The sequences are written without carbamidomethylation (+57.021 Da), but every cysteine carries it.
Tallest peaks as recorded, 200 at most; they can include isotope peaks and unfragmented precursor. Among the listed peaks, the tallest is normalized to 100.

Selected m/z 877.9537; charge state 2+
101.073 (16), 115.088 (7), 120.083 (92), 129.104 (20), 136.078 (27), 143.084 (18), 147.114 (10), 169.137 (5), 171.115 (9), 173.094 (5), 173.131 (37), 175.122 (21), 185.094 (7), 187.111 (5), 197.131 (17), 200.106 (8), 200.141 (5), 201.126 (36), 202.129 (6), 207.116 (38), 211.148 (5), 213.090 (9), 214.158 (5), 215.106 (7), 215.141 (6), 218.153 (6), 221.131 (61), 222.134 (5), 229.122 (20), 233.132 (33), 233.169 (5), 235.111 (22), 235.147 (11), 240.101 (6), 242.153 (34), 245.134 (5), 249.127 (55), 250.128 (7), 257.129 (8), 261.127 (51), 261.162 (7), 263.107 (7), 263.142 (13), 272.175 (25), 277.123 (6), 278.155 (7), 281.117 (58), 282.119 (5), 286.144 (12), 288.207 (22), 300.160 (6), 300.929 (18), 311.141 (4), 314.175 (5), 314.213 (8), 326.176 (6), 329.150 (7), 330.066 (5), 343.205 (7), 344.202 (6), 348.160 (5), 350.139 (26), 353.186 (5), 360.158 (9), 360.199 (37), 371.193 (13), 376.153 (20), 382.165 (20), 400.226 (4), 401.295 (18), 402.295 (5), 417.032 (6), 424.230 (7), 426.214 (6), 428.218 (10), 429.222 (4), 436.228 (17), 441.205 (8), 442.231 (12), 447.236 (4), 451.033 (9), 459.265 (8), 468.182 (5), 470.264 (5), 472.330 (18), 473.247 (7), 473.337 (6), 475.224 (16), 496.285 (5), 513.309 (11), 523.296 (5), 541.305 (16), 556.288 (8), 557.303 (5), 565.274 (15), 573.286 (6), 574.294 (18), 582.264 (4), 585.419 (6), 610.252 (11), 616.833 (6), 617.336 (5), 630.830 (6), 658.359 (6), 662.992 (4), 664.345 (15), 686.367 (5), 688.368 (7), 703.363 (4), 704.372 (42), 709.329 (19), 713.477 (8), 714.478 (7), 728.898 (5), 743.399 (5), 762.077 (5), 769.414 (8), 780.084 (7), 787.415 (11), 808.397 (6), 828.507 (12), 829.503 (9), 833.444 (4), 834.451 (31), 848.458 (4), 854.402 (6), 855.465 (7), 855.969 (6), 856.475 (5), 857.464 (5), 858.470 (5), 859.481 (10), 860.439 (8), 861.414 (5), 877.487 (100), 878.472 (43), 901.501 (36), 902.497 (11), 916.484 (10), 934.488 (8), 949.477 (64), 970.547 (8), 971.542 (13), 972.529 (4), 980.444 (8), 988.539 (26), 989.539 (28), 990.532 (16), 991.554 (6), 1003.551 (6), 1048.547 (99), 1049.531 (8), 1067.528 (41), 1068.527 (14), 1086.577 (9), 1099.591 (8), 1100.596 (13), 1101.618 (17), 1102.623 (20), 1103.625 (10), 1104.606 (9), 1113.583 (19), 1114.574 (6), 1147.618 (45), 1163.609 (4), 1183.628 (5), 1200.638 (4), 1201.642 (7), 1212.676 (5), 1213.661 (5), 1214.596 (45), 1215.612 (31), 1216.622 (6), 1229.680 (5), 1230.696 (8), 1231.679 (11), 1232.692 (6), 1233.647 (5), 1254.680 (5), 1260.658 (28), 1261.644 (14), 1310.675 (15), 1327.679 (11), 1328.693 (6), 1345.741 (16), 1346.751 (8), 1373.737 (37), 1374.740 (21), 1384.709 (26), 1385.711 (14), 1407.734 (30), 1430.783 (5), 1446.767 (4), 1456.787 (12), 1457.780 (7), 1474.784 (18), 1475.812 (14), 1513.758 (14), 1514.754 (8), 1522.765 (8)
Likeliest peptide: AAVEGLFGRPDFITFD
Probability correct: 99%
Could also be: none
Formula: C82H119N19O24
Monoisotopic mass: 1753.8675 Da
Precursor error: +14.4 ppm
Matched intensity: 28%
Bonds covered: 11 of 15
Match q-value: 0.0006
Source protein: Small ribosomal subunit protein uS4 (rpsD, A0AAW9JZZ5)
Position in protein: 154-169
Termini: one end was not made by the enzyme
Residues whose order the peaks leave open: G8-R9, P10-D11, F15-D16
What each peak is: 281.12 y2; 382.17 y3; 854.40 y7; 1067.53 y9; 1214.60 y10; 1327.68 y11; 664.35 y11++; 1384.71 y12; 1513.76 y13; 143.08 b2; 242.15 b3; 371.19 b4; 428.22 b5; 541.31 b6; 688.37 b7; 901.50 b9; 1113.58 b11; 1260.66 b12; 630.83 b12++; 1373.74 b13; 1474.78 b14; 263.11 y2-H2O; 353.19 b4-H2O; 523.30 b6-H2O; 1456.79 b14-H2O; 728.90 b14-H2O++; 115.09 a2; 214.16 a3; 343.21 a4; 400.23 a5; 513.31 a6; 1345.74 a13; 286.14 int. VEG; 300.16 int. AVE; 360.16 int. PDF; 426.21 int. GRPD; 473.25 int. PDFI; 574.29 int. PDFIT; 120.08 immonium F; 282.12 y2 13C; 429.22 b5 13C; 902.50 b9 13C; 1068.53 y9 13C; 1328.69 y11 13C; 1346.75 a13 13C; 1374.74 b13 13C; 1385.71 y12 13C; 1457.78 b14-H2O 13C; 1514.75 y13 13C

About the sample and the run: The proteins underwent trypsin digestion. Acquisition: HCD on Q Exactive HF-X.